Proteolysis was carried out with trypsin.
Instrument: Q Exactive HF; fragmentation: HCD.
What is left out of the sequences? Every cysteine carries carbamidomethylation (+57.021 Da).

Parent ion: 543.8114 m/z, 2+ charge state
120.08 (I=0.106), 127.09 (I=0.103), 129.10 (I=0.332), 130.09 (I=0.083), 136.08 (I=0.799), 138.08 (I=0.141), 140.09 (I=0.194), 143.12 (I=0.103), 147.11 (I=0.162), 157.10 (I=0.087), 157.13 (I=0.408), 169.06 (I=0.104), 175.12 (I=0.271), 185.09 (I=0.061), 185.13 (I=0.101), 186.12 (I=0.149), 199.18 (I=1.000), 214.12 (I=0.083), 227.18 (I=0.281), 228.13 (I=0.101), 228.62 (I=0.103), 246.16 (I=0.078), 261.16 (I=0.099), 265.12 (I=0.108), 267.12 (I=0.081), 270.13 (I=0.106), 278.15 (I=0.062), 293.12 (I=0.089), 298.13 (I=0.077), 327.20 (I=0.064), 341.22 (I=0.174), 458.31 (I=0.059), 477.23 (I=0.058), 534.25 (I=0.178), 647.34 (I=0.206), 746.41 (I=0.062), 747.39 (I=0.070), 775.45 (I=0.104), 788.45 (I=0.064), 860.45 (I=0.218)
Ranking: {"IINVLGSENK": 0.99}
Modified residues: none
Elemental formula: C47H83N13O16
Monoisotopic mass: 1085.6081 Da
Error: +0.2 ppm
Intensity explained: 43%
Bond coverage: 7 of 9
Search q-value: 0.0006
Precursor neutral mass: 1085.608 Da
Order not fixed by the main ion series: S7-E8
Fragment ions:
120.08 (I=0.106) "none", 127.09 (I=0.103) "none", 129.10 (I=0.332) "y1-H2O", 130.09 (I=0.083) "y1-NH3", 136.08 (I=0.799) "none", 138.08 (I=0.141) "none", 140.09 (I=0.194) "none", 143.12 (I=0.103) "none", 147.11 (I=0.162) "y1", 157.10 (I=0.087) "none", 157.13 (I=0.408) "none", 169.06 (I=0.104) "none", 175.12 (I=0.271) "none", 185.09 (I=0.061) "none", 185.13 (I=0.101) "none", 186.12 (I=0.149) "none", 199.18 (I=1.000) "a2", 214.12 (I=0.083) "none", 227.18 (I=0.281) "b2", 228.13 (I=0.101) "none", 228.62 (I=0.103) "none", 246.16 (I=0.078) "none", 261.16 (I=0.099) "y2", 265.12 (I=0.108) "none", 267.12 (I=0.081) "none", 270.13 (I=0.106) "none", 278.15 (I=0.062) "none", 293.12 (I=0.089) "none", 298.13 (I=0.077) "none", 327.20 (I=0.064) "int INV", 341.22 (I=0.174) "b3", 458.31 (I=0.059) "none", 477.23 (I=0.058) "y4", 534.25 (I=0.178) "y5", 647.34 (I=0.206) "y6", 746.41 (I=0.062) "y7", 747.39 (I=0.070) "none", 775.45 (I=0.104) "none", 788.45 (I=0.064) "none", 860.45 (I=0.218) "y8"